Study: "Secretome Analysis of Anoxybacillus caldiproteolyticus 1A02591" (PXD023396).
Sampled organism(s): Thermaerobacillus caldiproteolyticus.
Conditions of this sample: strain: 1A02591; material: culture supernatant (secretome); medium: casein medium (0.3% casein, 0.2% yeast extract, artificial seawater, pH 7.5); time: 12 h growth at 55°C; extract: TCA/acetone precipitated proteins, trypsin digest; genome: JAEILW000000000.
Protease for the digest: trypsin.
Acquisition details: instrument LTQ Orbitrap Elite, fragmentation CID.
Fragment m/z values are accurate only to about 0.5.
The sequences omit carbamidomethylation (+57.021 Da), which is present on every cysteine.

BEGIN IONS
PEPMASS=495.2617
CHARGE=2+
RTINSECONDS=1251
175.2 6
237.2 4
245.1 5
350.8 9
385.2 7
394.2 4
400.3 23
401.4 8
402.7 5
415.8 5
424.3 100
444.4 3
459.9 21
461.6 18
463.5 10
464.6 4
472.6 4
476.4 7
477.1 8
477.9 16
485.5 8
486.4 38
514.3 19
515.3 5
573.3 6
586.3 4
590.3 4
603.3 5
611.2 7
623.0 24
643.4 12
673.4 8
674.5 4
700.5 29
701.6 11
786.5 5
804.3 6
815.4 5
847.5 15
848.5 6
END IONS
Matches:
1. AAFGENPKR	0.99
Modified residues: none | Elemental formula: C43H68N14O13 | Monoisotopic mass: 988.5090 Da | Source protein: Imidazolonepropionase-like amidohydrolase (HNR31_002937, A0A7V9Z8T0) | Location: 152-160 | Taxon: Thermaerobacillus caldiproteolyticus | Observed mass: 988.509 Da | Order taken from the database: P7-K8
Assignments:
y1: 175.2
y6²⁺: 350.8
y3: 400.3
y3+i: 401.4
y7²⁺: 424.3
y8²⁺: 459.9
b5: 476.4
precursor-H2O²⁺: 486.4
y4: 514.3
y4+i: 515.3
b6-NH3: 573.3
b6: 590.3
y5: 643.4
y6: 700.5
y6+i: 701.6
b8: 815.4
y7: 847.5
y7+i: 848.5